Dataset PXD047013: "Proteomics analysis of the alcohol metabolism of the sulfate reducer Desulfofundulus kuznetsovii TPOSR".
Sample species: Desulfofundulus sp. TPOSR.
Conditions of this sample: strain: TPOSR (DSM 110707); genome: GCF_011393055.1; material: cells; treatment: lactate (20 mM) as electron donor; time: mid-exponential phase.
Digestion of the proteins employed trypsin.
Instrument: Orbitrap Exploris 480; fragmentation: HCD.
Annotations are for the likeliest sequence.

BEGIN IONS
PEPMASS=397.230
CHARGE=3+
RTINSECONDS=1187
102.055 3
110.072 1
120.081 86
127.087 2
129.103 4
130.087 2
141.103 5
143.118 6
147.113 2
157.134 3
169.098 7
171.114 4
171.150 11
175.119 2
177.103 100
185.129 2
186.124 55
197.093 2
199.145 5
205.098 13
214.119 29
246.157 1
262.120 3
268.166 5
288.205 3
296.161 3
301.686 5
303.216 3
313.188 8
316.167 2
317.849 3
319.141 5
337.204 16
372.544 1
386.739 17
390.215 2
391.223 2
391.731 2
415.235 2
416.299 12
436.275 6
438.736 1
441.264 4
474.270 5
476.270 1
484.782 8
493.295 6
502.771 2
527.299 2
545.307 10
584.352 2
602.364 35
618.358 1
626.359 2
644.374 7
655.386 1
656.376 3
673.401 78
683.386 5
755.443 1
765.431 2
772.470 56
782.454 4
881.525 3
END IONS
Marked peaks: Imm-E at 102.06, Imm-F at 120.08, y1-H2O at 129.10, y1-NH3 at 130.09, internal-VA-CO at 143.12, y1 at 147.11, internal-VA at 171.11, internal-VV-CO at 171.15, a2 at 177.10, internal-NV-CO at 186.12, internal-VV at 199.15, b2 at 205.10, internal-NV at 214.12, internal-FN at 262.12, y5^2+ at 301.69, y2 at 303.22, internal-NVV at 313.19, b3 at 319.14, y6^2+ at 337.20, y7^2+ at 386.74, p-H2O^3+ at 391.22, y3 at 416.30, y8^2+ at 436.28, y9-NH3^2+ at 484.78, y9^2+ at 493.30, y5-H2O at 584.35, y5 at 602.36, y6-H2O at 655.39, y6-NH3 at 656.38, y6 at 673.40, y7-NH3 at 755.44, y7 at 772.47
Candidate: GFNVVAGEIRK (99%)
Modifications: none
Monoisotopic mass: 1188.6615 Da
Share of listed intensity explained: 86%
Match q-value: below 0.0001
Precursor neutral mass: 1188.668 Da